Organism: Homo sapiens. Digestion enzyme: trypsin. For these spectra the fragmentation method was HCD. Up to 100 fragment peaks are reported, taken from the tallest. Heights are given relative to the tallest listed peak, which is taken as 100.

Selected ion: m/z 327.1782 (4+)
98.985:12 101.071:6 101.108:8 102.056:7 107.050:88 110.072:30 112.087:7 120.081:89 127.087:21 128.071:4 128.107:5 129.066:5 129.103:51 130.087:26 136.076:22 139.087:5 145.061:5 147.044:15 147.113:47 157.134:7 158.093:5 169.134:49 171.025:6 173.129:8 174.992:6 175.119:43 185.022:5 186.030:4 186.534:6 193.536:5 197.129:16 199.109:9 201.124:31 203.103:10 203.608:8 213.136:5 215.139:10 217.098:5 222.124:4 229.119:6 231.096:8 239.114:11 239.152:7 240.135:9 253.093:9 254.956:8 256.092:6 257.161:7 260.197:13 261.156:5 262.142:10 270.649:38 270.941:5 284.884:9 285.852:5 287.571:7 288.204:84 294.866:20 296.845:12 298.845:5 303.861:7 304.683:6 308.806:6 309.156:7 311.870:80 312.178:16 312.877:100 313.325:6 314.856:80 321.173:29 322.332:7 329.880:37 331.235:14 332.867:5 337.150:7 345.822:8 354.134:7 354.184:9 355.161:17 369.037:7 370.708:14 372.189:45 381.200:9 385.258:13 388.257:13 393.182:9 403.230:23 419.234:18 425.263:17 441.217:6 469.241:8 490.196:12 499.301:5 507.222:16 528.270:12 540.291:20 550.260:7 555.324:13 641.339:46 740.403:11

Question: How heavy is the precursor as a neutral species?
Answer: The m/z less the proton mass (1.00728), all multiplied by 4, is 1304.684 Da.

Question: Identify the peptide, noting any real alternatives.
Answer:
  KQDPPVTHDLR (confidence 99%)

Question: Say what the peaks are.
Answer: y1 175.119; y2 288.204; y3 403.230; y4 540.291; y4++ 270.649; y5 641.339; y5++ 321.173; y6 740.403; y6++ 370.708; y7++ 419.234; y8+++ 312.178; b2 257.161; b3 372.189; b4 469.241; y1-NH3 158.093; b2-H2O 239.152; b2-NH3 240.135; b3-NH3 355.161; a1 101.108; internal-PVTHD 550.260; Q immonium 101.071; H immonium 110.072; R-NH3 immonium 112.087